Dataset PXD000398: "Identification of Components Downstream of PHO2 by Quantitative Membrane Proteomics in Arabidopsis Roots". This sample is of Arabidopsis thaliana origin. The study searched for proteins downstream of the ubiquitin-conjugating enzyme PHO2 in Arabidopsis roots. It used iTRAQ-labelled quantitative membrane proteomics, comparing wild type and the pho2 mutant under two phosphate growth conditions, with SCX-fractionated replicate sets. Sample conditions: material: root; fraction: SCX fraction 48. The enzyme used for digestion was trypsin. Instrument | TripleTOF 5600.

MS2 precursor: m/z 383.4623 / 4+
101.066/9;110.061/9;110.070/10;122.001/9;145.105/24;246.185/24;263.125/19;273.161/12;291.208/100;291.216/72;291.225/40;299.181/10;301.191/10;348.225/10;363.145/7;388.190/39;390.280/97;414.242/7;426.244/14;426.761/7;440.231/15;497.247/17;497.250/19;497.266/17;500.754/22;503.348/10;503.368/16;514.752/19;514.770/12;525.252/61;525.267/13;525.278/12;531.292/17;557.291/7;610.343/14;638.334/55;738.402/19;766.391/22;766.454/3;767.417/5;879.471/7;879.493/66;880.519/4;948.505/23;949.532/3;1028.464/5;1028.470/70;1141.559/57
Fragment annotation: 291.216 -> y1; 390.280 -> y2; 503.368 -> y3; 388.190 -> b2; 525.252 -> b3; 263.125 -> b3^2+; 638.334 -> b4; 766.391 -> b5; 879.471 -> b6; 1028.470 -> b7; 1141.559 -> b8; 497.266 -> a3; 610.343 -> a4; 738.402 -> a5; 110.070 -> Imm-H
Peptide candidates: {"[iTRAQ4plex]-QDHLQIC[Methylthio]LVK[iTRAQ4plex]": "99%"}
PTMs: an iTRAQ 4-plex tag on the N-terminus, methylthio (MMTS) blocking on C7 and an iTRAQ 4-plex tag on K10
Elemental formula: C61[13C]6H115N17[15N]2O17S2
Monoisotopic mass: 1529.8302 Da
Bonds covered: 8 of 9
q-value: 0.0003